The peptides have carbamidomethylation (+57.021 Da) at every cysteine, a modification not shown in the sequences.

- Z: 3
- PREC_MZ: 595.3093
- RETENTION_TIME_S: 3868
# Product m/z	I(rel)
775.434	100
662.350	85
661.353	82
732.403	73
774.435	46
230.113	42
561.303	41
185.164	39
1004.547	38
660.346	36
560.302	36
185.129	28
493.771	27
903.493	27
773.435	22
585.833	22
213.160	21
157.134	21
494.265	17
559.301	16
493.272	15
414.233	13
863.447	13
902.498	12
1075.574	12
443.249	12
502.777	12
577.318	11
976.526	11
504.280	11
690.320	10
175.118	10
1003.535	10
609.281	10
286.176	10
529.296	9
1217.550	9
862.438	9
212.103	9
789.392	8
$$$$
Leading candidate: IVQLLGQNEVDYHQK (0.90)
Mods: none
Calculated mass: 1782.9264 Da
Precursor mass error: -11.4 ppm
Matched intensity: 9%
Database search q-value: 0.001
Order not shown by the fragments: I1-V2, Q3-L5, G6-E9, D11-K15
Annotated peaks:
ion	m/z
y5	690.32
y6 +V	789.39
y10	1217.55
y10++	609.28
b2 +IV	213.16
a2	185.16
Likely co-fragmented peptide: LATQLTGPVMR (2+, m/z 593.83): y1 175.12, b2 185.13, b3 286.18, b4 414.23, y5 559.30, y6 660.35, y7 773.44

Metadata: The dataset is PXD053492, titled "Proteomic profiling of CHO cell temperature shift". The specimen is from Cricetulus griseus. Recorded for this sample: strain: CHO-K1 (monoclonal antibody producing); material: cells; medium: SFM-II; treatment: 37 °C (no shift). Protein digestion was performed with trypsin. Spectra were acquired by HCD fragmentation; the instrument was Orbitrap Eclipse.